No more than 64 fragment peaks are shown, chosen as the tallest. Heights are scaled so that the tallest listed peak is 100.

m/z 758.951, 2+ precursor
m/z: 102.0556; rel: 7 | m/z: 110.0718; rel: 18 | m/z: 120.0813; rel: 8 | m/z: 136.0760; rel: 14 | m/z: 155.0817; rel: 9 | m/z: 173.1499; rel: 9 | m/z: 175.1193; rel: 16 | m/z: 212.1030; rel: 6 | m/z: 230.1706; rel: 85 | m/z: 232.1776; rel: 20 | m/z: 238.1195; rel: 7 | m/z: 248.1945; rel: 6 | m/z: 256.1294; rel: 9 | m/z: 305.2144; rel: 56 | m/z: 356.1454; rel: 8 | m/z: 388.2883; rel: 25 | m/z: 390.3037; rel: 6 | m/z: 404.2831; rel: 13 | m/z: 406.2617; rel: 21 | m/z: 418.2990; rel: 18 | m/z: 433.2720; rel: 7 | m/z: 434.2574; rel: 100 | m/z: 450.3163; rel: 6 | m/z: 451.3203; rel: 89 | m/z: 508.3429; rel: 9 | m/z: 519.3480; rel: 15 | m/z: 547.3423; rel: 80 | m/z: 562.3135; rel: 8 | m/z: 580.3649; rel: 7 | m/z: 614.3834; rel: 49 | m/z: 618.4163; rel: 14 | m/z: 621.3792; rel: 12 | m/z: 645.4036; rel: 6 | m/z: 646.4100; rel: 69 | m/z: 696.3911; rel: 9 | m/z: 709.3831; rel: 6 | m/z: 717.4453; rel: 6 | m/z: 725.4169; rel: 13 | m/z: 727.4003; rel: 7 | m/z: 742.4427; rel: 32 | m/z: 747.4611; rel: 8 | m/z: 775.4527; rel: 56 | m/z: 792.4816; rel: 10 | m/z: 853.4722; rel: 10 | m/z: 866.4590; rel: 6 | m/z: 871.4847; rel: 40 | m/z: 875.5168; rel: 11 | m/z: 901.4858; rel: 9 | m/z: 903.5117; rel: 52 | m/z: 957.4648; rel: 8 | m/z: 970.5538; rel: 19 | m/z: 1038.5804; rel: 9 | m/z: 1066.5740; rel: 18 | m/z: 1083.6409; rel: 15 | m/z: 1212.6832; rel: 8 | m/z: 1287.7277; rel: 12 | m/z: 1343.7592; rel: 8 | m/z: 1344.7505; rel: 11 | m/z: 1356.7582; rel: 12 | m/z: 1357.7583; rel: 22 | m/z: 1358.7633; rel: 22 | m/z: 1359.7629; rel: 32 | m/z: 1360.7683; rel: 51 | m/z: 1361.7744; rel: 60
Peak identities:
mz,ion
102.0556,imm. E
136.0760,imm. Y
305.2144,cleaved tag
406.2617,a1
434.2574,b1
451.3203,y1
519.3480,a2
547.3423,b2
614.3834,y2
618.4163,a3
646.4100,b3
725.4169,y3-NH3
742.4427,y3
747.4611,a4
775.4527,b4
853.4722,y4-H2O
871.4847,y4
875.5168,a5
903.5117,b5
970.5538,y5
1038.5804,a6
1066.5740,b6
1083.6409,y6
Match: (tmtpro)-ELVEQYK(tmtpro)
Chance of being right: 0.99
Alternatives: none
Monoisotopic mass: 1515.8794 Da
Bond coverage: 6 of 6
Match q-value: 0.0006
Stretches of unproven order: none

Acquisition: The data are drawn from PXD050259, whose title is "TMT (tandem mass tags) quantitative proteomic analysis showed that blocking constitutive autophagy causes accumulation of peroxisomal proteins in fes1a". Biological source: Arabidopsis thaliana. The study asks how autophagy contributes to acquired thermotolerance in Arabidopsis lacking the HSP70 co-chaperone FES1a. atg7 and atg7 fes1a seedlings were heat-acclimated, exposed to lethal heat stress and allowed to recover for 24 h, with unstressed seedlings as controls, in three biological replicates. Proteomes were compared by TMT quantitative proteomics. The sample: material: seedlings; medium: MS solid medium. The protease used was trypsin. Mass spectrometer: Q Exactive HF. Fragmentation method: HCD.